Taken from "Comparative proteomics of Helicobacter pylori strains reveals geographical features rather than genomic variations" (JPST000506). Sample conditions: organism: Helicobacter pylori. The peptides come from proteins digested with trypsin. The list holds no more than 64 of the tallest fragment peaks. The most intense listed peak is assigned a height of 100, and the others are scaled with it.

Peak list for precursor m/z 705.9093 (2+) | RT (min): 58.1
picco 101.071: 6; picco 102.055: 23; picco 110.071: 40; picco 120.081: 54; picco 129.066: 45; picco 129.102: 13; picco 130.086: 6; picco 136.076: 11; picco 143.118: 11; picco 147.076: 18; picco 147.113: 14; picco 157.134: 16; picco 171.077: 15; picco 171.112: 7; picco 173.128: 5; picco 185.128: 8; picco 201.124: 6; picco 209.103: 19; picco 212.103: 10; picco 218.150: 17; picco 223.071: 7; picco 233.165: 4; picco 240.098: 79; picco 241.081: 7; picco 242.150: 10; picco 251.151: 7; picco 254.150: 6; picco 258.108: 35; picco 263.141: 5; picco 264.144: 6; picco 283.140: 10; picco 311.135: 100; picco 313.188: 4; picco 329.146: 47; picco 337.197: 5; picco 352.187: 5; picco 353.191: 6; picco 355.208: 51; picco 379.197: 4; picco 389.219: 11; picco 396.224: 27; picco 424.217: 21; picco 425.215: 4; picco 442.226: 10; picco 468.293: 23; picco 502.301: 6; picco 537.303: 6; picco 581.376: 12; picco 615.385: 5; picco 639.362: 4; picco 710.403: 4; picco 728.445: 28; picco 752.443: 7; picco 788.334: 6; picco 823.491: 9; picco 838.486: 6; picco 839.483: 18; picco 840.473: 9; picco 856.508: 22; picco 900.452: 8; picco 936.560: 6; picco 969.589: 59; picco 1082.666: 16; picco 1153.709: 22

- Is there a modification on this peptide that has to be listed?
  No, none to report.

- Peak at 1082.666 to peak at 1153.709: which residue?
  The residue mass of alanine (A) is 71.037, which matches the gap of 71.043.

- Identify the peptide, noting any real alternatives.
  EQAILQFLLHAK
How sure: almost certain
Lower-ranked matches: -

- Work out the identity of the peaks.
  101.071 [immonium Q]; 102.055 [a1]; 110.071 [immonium H]; 120.081 [immonium F]; 129.102 [y1-18]; 130.086 [y1-17]; 147.113 [y1]; 157.134 [AI-28 internal]; 185.128 [AI internal]; 201.124 [y2-17]; 209.103 [HA internal]; 218.150 [y2]; 240.098 [b2-18]; 241.081 [b2-17]; 242.150 [LQ internal]; 251.151 [LH internal]; 258.108 [b2]; 311.135 [b3-18]; 313.188 [QAI internal]; 329.146 [b3]; 337.197 [y3-18]; 355.208 [y3]; 389.219 [LQF internal]; 424.217 [b4-18]; 442.226 [b4]; 468.293 [y4]; 502.301 [ILQF internal]; 537.303 [b5-18]; 581.376 [y5]; 728.445 [y6]; 839.483 [y7-17]; 856.508 [y7]; 969.589 [y8]; 1082.666 [y9]; 1153.709 [y10]